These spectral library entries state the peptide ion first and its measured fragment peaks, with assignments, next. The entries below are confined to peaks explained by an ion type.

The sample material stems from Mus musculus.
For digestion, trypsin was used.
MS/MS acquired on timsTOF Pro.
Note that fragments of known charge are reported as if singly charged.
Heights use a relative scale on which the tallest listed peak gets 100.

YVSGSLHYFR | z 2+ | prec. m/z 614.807
- 235.141 (rel. int. 2) (a2)
- 263.136 (rel. int. 3) (b2)
- 322.184 (rel. int. 3) (y2)
- 411.714 (rel. int. 2) (y6(2+))
- 476.204 (rel. int. 2) (b5-18)
- 483.737 (rel. int. 4) (y8(2+))
- 485.244 (rel. int. 10) (y3)
- 605.279 (rel. int. 6) (y4-17)
- 622.304 (rel. int. 32) (y4)
- 735.391 (rel. int. 8) (y5)
- 822.427 (rel. int. 2) (y6)
- 862.422 (rel. int. 4) (y7-17)
- 879.441 (rel. int. 12) (y7)
- 949.453 (rel. int. 15) (y8-17)
- 966.477 (rel. int. 100) (y8)
- 1065.545 (rel. int. 16) (y9)
Conf.: near certain, 99%